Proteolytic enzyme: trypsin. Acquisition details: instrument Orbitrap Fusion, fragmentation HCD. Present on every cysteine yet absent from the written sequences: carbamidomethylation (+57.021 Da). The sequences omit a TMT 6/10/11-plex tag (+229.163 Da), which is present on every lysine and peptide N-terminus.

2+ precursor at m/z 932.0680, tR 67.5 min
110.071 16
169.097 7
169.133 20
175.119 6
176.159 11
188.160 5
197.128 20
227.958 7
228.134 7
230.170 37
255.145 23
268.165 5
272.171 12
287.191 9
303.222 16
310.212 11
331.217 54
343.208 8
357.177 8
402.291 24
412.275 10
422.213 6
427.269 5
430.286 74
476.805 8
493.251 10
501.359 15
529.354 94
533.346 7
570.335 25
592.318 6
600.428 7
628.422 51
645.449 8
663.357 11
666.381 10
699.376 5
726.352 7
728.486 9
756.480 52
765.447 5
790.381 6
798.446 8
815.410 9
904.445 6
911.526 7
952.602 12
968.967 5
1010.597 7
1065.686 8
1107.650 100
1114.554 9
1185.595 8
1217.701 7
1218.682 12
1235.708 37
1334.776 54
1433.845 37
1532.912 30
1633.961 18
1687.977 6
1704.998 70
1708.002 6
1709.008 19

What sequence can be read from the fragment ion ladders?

Precursor (2+) at m/z 932.0680: neutral mass 1862.121 Da.

y ladder from the C-terminus, baseline water + proton = 19.018:
y1 175.119: +156.101 = R
y2 272.171: +97.052 = P
y3 343.208: +71.037 = A
y5 570.335: +227.127 = possibly A + R, or L/I + N, or Q + V (order not shown)
y6 699.376: +129.041 = E
y7 798.446: +99.070 = V
y8 911.526: +113.080 = L/I
y9 1010.597: +99.071 = V
y10 1107.650: +97.053 = P
y11 1235.708: +128.058 = Q
y12 1334.776: +99.068 = V
y13 1433.845: +99.069 = V
y14 1532.912: +99.067 = V
MH+ exceeds the last y ion by 330.22, corresponding to T with the terminal +229.16

b series from the N-terminal end, starting value H+ (1.007):
b1 331.217: +330.210 = T with the terminal +229.16
b2 430.286: +99.069 = V
b3 529.354: +99.068 = V
b4 628.422: +99.068 = V
b5 756.480: +128.058 = Q
b7 952.602: +196.122 = possibly P + V (order not shown)
b8 1065.686: +113.084 = L/I

Putting the steps together: TVVVQPVLVE(227.127 Da)APR. This is not a full sequence. Each L may be isoleucine.

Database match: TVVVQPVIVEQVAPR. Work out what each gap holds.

QV accounts for the 227.127 gap (calc. 227.127).
Peptide mass: 1862.119 Da (calculated).

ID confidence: confident
Assignments:
mz,ion
175.119,y1
272.171,y2
343.208,y3
570.335,y5
699.376,y6
798.446,y7
911.526,y8
1010.597,y9
1107.650,y10
1235.708,y11
1334.776,y12
1433.845,y13
1532.912,y14
331.217,b1
430.286,b2
529.354,b3
628.422,b4
756.480,b5
952.602,b7
1065.686,b8
255.145,y2-NH3
1217.701,y11-H2O
1218.682,y11-NH3
412.275,b2-H2O
303.222,a1
402.291,a2
501.359,a3
600.428,a4
728.486,a5
169.097,int AP
169.133,int PV-CO
197.128,int PV
228.134,int VQ
268.165,int VAP
310.212,int PVI
357.177,int VEQ
666.381,int PVIVEQ
230.170,cleaved tag